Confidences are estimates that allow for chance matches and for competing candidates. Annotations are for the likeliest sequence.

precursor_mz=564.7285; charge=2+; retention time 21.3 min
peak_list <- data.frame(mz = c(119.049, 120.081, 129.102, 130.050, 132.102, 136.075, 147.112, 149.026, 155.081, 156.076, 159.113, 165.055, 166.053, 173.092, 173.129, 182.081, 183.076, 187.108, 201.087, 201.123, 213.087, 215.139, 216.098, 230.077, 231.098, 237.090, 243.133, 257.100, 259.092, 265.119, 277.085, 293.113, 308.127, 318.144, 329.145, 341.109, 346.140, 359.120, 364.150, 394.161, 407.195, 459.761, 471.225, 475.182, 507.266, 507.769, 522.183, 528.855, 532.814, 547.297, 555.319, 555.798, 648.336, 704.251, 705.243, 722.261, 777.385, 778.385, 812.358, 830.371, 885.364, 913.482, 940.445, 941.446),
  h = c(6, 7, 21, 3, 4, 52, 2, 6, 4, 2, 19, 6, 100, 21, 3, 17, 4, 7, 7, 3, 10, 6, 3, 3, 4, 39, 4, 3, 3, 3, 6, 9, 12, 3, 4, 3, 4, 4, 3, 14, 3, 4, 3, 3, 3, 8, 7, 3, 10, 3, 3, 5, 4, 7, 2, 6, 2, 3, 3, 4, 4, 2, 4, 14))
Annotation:
136.075 Imm-Y
166.053 y1
173.092 a2
183.076 b2-H2O
201.087 b2
230.077 internal-ND
237.090 y2
265.119 internal-YE-CO
293.113 internal-YE
308.127 y3
329.145 internal-NDV
341.109 internal-END-H2O
346.140 b3-H2O
359.120 internal-END
364.150 b3
407.195 y4
475.182 b4-H2O
522.183 internal-YEND
704.251 b6-H2O
705.243 b6-NH3
722.261 b6
Putative peptide: EAYENDVAAM[Oxidation] (99%)
Calculated monoisotopic mass: 1127.4441 Da; Precursor error: -1.5 ppm; Intensity explained: 54%; Cleavages seen: 6 of 9; Protein: Insulin-like growth factor 2 mRNA-binding protein 1 (IGF2BP1, Q9NZI8); Position in protein: 349-358; Measured neutral mass: 1127.442 Da; Residues whose order the peaks leave open: E1-A2, E4-D6

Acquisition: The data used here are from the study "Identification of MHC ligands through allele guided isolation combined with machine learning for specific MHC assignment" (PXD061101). The sample was taken from Homo sapiens. W6/32 immunoprecipitation of MHC class I from CHAPS lysates, TFA elution, split onto C18 Sep-Pak with 5/20/35/50% ACN or sequential elution, C18 desalting; nanoLC (EASY-nLC 1200, C18-AQ, 44 min) on Orbitrap Exploris 480 / Q Exactive, DDA. Sample details: strain: LP-1; material: cell line MHC class I immunopeptides; extract: sequential acetonitrile elution (mix). Protease treatment was omitted before the peptides were measured. Fragmentation used: HCD.